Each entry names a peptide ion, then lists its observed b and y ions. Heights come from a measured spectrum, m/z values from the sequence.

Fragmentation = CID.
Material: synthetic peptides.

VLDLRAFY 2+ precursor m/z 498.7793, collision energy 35
[784.399,100] "y6+"
[815.477,50] "b7+"
[213.160,28] "b2+"
[182.081,23] "y1+"
[408.242,20] "b7++"
[669.372,14] "y5+"
[329.150,9] "y2+"
[328.187,8] "b3+"
[556.288,8] "y4+"
[668.409,7] "b6+"
[597.372,6] "b5+"
[400.187,4] "y3+"
[441.271,4] "b4+"
[897.483,4] "y7+"
[449.245,3] "y7++"

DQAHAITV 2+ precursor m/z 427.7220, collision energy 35
[636.310,100] "b6+"
[219.134,66] "y2+"
[737.358,64] "b7+"
[369.182,29] "b7++"
[370.208,21] "y7++"
[611.351,12] "y6+"
[523.226,9] "b5+"
[244.093,6] "b2+"
[315.130,6] "b3+"
[226.598,2] "b4++"
[452.189,2] "b4+"
[540.314,2] "y5+"
[318.659,1] "b6++"
[332.218,1] "y3+"
[403.255,1] "y4+"

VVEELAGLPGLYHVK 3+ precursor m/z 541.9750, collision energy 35
[713.390,100] "y13++"
[407.235,9] "y7++"
[648.869,9] "y12++"
[527.806,7] "y10++"
[762.925,7] "y14++"
[199.144,6] "b2+"
[492.287,6] "y9++"
[813.462,6] "y7+"
[584.348,4] "y11++"
[698.372,4] "b7+"
[811.456,4] "b8+"
[463.777,3] "y8++"
[641.350,3] "b6+"
[926.546,3] "y8+"
[457.229,2] "b4+"
[570.313,2] "b5+"
[716.409,1] "y6+"
[983.567,1] "y9+"

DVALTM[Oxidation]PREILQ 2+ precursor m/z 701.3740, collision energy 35
[755.441,100] "y6+"
[1003.524,40] "y8+"
[1255.672,40] "b11+"
[647.307,36] "b6+"
[594.326,33] "y10++"
[1142.587,27] "b10+"
[902.476,25] "y7+"
[558.808,16] "y9++"
[628.339,16] "b11++"
[286.140,12] "b3+"
[260.160,10] "y2+"
[500.271,9] "b5+"
[399.224,8] "b4+"
[571.797,7] "b10++"
[1116.608,6] "y9+"
[215.103,3] "b2+"
[502.287,3] "y4+"
[1029.503,3] "b9+"
[1187.645,3] "y10+"
[900.461,2] "b8+"
[643.860,1] "y11++"
[658.388,1] "y5+"

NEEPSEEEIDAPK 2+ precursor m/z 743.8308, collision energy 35
[1114.526,100] "y10+"
[373.135,25] "b3+"
[1243.496,25] "b11+"
[622.288,18] "y11++"
[244.166,17] "y2+"
[557.767,12] "y10++"
[686.263,7] "b6+"
[801.399,7] "y7+"
[430.230,5] "y4+"
[672.356,5] "y6+"
[315.203,4] "y3+"
[543.314,4] "y5+"
[1172.459,4] "b10+"
[1057.432,3] "b9+"
[930.441,2] "y8+"
[944.348,2] "b8+"
[1017.474,2] "y9+"
[470.188,1] "b4+"
[815.305,1] "b7+"

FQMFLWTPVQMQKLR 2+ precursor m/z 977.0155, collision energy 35
[999.577,100] "y8+"
[1100.625,73] "y9+"
[1286.704,67] "y10+"
[954.454,22] "b7+"
[1399.788,20] "y11+"
[839.452,14] "y13++"
[773.932,11] "y12++"
[853.407,11] "b6+"
[667.327,9] "b5+"
[803.456,8] "y6+"
[902.524,8] "y7+"
[407.175,7] "b3+"
[675.397,7] "y5+"
[903.481,7] "y14++"
[1546.856,6] "y12+"
[643.856,5] "y10++"
[700.398,5] "y11++"
[1677.897,5] "y13+"
[500.292,3] "y8++"
[554.243,3] "b4+"
[833.418,3] "b13++"
[889.960,3] "b14++"
[1778.912,3] "b14+"
[276.134,2] "b2+"
[416.298,2] "y3+"
[544.357,2] "y4+"
[550.816,1] "y9++"